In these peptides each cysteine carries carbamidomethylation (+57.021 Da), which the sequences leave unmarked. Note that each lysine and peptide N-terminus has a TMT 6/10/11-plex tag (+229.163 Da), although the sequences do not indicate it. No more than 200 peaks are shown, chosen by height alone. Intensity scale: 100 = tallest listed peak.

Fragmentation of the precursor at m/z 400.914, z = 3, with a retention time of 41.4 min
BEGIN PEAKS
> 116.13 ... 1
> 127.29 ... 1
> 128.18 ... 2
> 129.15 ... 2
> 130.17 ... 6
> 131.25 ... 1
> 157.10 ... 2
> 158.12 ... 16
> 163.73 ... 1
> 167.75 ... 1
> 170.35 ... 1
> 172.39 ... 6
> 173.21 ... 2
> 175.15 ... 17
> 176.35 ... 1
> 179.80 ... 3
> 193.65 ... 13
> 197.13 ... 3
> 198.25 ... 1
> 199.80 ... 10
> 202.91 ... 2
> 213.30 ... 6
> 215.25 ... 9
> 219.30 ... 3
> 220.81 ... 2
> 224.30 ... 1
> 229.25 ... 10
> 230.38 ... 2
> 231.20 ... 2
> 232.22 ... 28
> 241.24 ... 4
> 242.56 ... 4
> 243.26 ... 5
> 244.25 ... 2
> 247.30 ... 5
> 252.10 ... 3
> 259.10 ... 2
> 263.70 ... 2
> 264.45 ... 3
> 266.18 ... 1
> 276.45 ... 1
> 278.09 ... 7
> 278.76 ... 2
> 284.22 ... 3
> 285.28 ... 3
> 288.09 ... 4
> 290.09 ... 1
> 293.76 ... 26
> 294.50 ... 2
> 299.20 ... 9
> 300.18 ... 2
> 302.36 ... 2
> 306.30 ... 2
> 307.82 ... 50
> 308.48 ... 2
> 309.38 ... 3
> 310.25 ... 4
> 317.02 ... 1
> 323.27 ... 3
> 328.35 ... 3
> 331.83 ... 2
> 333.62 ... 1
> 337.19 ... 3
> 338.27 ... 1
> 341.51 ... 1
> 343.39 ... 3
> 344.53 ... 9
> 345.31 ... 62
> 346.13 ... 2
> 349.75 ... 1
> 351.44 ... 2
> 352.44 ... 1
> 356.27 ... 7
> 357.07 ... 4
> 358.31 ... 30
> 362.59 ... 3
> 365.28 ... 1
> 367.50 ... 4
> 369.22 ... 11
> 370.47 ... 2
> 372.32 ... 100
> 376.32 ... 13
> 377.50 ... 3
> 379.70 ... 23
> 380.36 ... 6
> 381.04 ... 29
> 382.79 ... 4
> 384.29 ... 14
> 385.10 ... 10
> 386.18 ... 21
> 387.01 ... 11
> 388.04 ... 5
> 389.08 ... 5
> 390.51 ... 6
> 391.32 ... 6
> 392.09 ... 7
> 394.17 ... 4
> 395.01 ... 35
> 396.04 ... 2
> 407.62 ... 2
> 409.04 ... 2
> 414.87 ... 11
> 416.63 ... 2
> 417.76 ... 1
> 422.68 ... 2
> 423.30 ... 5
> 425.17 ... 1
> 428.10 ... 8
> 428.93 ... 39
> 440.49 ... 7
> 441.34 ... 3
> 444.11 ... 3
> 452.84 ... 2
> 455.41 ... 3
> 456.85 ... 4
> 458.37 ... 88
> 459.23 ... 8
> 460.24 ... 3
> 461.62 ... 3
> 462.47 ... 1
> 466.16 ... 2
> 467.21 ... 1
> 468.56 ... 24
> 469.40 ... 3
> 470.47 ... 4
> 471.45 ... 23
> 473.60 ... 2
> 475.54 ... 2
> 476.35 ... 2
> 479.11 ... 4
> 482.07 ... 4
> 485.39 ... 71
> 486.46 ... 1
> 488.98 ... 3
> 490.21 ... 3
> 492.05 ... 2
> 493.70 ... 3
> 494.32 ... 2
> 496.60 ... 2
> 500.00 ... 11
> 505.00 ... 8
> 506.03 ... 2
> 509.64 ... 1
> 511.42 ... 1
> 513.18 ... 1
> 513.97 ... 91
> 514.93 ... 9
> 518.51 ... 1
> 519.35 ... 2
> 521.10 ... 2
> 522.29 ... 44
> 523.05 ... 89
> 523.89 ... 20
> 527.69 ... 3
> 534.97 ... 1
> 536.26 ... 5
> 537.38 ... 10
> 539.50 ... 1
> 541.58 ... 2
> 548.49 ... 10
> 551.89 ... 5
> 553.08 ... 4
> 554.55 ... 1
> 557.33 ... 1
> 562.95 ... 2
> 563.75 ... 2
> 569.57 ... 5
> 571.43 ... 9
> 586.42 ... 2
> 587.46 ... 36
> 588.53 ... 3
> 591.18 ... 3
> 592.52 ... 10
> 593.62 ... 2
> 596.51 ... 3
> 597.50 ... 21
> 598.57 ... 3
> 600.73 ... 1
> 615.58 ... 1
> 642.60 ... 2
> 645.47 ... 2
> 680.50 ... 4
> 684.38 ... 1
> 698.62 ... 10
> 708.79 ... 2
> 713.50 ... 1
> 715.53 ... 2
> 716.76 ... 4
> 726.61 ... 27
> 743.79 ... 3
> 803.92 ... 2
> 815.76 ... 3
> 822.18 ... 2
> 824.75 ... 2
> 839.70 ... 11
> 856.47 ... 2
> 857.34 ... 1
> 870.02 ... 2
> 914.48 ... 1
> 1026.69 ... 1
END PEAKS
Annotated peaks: 175.15: y1+, 232.22: y2+, 345.31: y3+, 458.37: y4+, 587.46: y5+, 193.65: b1++, 307.82: b3++, 372.32: b4++, 428.93: b5++, 513.97: b7++, 158.12: y1-NH3+, 215.25: y2-NH3+, 597.50: b3-NH3+, 358.31: a1+, 485.39: b2+ or b6++, 395.01: precursor-H2O+++, 459.23: y4+ isotope, 588.53: y5+ isotope, 598.57: b3-NH3+ isotope
Leading candidate: RVEELLGR, probability 0.90; alternatively DLEALVRR, probability 0.05
More than one peptide fits the precursor and some of the fragments.
Molecular formula: C49[13C]4H94N15[15N]O15; Calculated mass: 1199.7189 Da

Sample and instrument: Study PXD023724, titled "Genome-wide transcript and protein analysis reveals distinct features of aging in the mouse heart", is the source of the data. Source species: Mus musculus. Experimental condition: strain: Diversity Outbred; material: heart; mixed in run: 10 mice of ages 6, 12 and 18 months, both sexes. The sample was digested using trypsin. Spectra were acquired by CID fragmentation; the instrument was Orbitrap Fusion. Low-resolution MS/MS; allow 0.5 m/z on fragment masses.